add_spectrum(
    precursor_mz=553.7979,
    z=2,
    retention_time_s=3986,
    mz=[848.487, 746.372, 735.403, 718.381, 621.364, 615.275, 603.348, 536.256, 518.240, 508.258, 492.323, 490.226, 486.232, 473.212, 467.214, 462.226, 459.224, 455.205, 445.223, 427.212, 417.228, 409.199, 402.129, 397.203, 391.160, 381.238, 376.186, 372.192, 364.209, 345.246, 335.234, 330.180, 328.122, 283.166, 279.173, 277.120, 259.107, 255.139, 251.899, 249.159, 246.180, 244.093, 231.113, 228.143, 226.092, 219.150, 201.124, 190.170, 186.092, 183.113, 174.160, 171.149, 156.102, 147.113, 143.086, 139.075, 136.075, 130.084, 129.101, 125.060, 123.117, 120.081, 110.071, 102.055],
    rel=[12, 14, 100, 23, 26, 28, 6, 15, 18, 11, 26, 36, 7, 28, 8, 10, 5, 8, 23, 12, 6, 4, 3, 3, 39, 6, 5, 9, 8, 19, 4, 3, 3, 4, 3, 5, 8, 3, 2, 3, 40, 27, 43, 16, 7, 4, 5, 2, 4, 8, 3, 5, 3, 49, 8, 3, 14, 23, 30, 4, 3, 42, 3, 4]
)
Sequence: (pyro)-QFINEFVVK
Chance of being right: 99%
Also possible: n/a
Calculated monoisotopic mass: 1105.5808 Da
Error: +0.4 ppm
Intensity explained: 67%
Observed mass: 1105.581 Da
Residues whose order the peaks leave open: Q1-F2
Annotated peaks: 735.40 y6, 147.11 y1, 231.11 a2, 120.08 imm F, 246.18 y2, 391.16 internal NEF, 490.23 internal NEFV, 129.10 y1-H2O, 615.28 b5, 244.09 internal NE, 492.32 y4, 621.36 y5, 718.38 y6-NH3, 130.08 y1-NH3, 345.25 y3, 848.49 y7, 372.19 b3, 259.11 b2, 486.23 b4, 603.35 y5-H2O, 376.19 internal EFV, 277.12 internal EF, 102.06 imm E

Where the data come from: The protease here was trypsin.